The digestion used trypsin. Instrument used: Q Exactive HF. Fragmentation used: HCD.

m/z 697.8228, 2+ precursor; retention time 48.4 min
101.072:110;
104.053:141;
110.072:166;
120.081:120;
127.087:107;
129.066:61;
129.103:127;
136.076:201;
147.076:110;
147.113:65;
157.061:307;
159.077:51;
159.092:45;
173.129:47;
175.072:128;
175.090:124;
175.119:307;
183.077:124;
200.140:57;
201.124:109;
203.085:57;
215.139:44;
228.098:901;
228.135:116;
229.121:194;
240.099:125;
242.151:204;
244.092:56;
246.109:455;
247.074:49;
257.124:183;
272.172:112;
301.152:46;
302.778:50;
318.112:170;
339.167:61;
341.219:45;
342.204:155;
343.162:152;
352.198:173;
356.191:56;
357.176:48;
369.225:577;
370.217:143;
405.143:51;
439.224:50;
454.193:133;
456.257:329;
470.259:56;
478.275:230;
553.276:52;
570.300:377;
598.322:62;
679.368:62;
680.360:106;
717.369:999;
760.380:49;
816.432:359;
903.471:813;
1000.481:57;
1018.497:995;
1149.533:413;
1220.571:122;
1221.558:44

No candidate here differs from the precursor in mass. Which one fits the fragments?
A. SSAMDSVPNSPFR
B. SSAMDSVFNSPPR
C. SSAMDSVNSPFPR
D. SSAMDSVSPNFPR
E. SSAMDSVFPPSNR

SSAMDSVFNSPPR, labeled B.

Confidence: 0.99
Fragment assignments: {"y6": 717.369, "y9": 1018.497, "b3-H2O": 228.098, "y8": 903.471, "y3": 369.225, "b3": 246.109, "y10": 1149.533, "y5": 570.300, "y7": 816.432, "y4": 456.257, "y1": 175.119, "b2-H2O": 157.061, "y3-NH3": 352.198, "int(AMD)": 318.112, "imm M": 104.053, "b2": 175.072, "int(AM-CO)": 175.090, "y11": 1220.571, "imm F": 120.081, "y2": 272.172, "a2": 147.076, "y9-H2O": 1000.481, "int(AM)": 203.085, "y5-NH3": 553.276, "int(SA)": 159.077, "int(SAMD)": 405.143, "int(MD)": 247.074}